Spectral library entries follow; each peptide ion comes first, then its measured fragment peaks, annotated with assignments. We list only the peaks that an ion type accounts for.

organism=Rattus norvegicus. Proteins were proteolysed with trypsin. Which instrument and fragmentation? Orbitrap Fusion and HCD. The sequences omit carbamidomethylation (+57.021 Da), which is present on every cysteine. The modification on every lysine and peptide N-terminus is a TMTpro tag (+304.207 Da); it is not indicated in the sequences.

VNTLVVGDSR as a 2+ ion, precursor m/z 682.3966
m/z = 158.093; y = 5; label = y_1-NH3
m/z = 175.119; y = 14; label = y_1
m/z = 245.124; y = 6; label = y_2-NH3
m/z = 262.151; y = 100; label = y_2
m/z = 305.214; y = 13; label = intact tag
m/z = 329.181; y = 2; label = int. NTL
m/z = 376.288; y = 8; label = a_1
m/z = 404.283; y = 15; label = b_1
m/z = 417.173; y = 2; label = y_4-NH3
m/z = 428.250; y = 3; label = int. NTLV
m/z = 518.325; y = 6; label = b_2
m/z = 619.373; y = 13; label = b_3
m/z = 632.336; y = 3; label = y_6
m/z = 704.462; y = 4; label = a_4
m/z = 732.457; y = 14; label = b_4
m/z = 745.419; y = 4; label = y_7
m/z = 831.525; y = 11; label = b_5
m/z = 846.468; y = 2; label = y_8
m/z = 930.594; y = 4; label = b_6
m/z = 960.510; y = 8; label = y_9
m/z = 1102.640; y = 7; label = b_8
Reliability: 99%